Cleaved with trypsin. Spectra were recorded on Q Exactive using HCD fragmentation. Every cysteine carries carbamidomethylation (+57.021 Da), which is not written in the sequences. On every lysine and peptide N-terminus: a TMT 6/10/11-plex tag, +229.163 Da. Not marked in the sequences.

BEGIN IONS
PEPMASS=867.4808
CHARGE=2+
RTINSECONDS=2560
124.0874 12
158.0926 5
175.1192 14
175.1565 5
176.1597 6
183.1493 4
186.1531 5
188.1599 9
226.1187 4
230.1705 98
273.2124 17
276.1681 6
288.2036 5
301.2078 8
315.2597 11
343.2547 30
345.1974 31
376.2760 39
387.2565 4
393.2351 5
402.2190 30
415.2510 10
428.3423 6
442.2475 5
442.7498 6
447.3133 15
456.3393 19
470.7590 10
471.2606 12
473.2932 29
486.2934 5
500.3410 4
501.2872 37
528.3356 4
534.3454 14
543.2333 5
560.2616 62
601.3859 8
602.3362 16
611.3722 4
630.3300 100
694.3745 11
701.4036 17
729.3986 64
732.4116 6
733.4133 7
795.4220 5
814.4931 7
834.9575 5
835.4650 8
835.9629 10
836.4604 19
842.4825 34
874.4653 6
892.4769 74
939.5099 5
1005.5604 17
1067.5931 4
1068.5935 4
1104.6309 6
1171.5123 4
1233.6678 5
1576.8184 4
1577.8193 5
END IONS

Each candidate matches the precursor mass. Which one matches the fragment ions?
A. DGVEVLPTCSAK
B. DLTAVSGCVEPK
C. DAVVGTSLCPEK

Answer: A, DGVEVLPTCSAK. How many b and y ions match? 15 for A, 2 for B and 2 for C.

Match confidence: 0.99
Labelled peaks: 376.2760: y1+ +K; 447.3133: y2+ +A; 534.3454: y3+ +S; 694.3745: y4+ +C; 795.4220: y5+ +T; 892.4769: y6+ +P; 1005.5604: y7+ +L; 1104.6309: y8+ +V; 1233.6678: y9+ +E; 345.1974: b1+ +D; 402.2190: b2+ +G; 501.2872: b3+ +V; 630.3300: b4+ +E; 729.3986: b5+ +V; 842.4825: b6+ +L; 874.4653: y6-H2O+; 473.2932: a3+; 602.3362: a4+; 701.4036: a5+; 814.4931: a6+; 230.1705: tag ion